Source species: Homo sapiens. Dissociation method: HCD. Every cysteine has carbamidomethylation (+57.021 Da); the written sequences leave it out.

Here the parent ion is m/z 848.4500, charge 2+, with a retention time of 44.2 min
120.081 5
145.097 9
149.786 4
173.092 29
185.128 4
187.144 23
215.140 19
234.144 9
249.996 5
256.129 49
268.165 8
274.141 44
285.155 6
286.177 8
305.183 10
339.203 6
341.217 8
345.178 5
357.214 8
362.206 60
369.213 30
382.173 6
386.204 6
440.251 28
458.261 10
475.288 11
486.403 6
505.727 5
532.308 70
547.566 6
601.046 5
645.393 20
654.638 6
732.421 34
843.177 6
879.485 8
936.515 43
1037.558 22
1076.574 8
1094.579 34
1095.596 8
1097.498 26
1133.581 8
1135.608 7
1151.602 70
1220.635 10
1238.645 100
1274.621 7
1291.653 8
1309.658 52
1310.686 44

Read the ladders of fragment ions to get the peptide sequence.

The precursor m/z of 848.4500 at charge 2+ translates to a neutral mass of 1694.885 Da.

Take water plus a proton (19.018) as the start and read the y series from the C-terminus:
y2 234.144: +215.126 = a mass that would fit K + S
y3 305.183: +71.039 = A
y4 362.206: +57.023 = G
y5 475.288: +113.082 = L/I
y6 532.308: +57.020 = G
y7 645.393: +113.085 = L/I
y8 732.421: +87.028 = S
y9 879.485: +147.064 = F
y10 936.515: +57.030 = G
y11 1037.558: +101.043 = T
y12 1094.579: +57.021 = G
y13 1151.602: +57.023 = G
y14 1238.645: +87.043 = S
MH+ exceeds the last y ion by 457.25, corresponding to an unresolved gap

The b-ion series, read from the N-terminus, with a start of 1.007 (one proton):
b2 173.092: +172.085 = a mass that would fit A + T
b3 274.141: +101.049 = T
b5 458.261: +184.120 = a mass that would fit A + L/I

These steps get as far as <172.085>T<184.120>SGGTGFSLGLGA<215.126>, leaving the gaps open. L is written for L/I.

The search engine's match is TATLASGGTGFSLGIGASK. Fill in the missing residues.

TA accounts for the 172.085 gap (calc. 172.085).
LA accounts for the 184.120 gap (calc. 184.121).
SK accounts for the 215.126 gap (calc. 215.127).
The peptide's calculated mass is 1694.884 Da.

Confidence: near certain, 99%
Fragment matches: 234.144 y_2 +SK, 305.183 y_3 +A, 362.206 y_4 +G, 475.288 y_5 +I, 532.308 y_6 +G, 645.393 y_7 +L, 732.421 y_8 +S, 879.485 y_9 +F, 440.251 y_9^2, 936.515 y_10 +G, 1037.558 y_11 +T, 1094.579 y_12 +G, 1151.602 y_13 +G, 1238.645 y_14 +S, 1309.658 y_15 +A, 173.092 b_2 +TA, 274.141 b_3 +T, 458.261 b_5 +LA, 345.178 y_4-NH3, 1076.574 y_12-H2O, 1133.581 y_13-H2O, 1220.635 y_14-H2O, 1291.653 y_15-H2O, 256.129 b_3-H2O, 369.213 b_4-H2O, 145.097 a_2, 185.128 int. LA, 187.144 int. TL-CO, 215.140 int. TL, 268.165 int. ATL-H2O, 286.177 int. ATL, 341.217 int. LGIG, 357.214 int. ATLA, 120.081 immonium F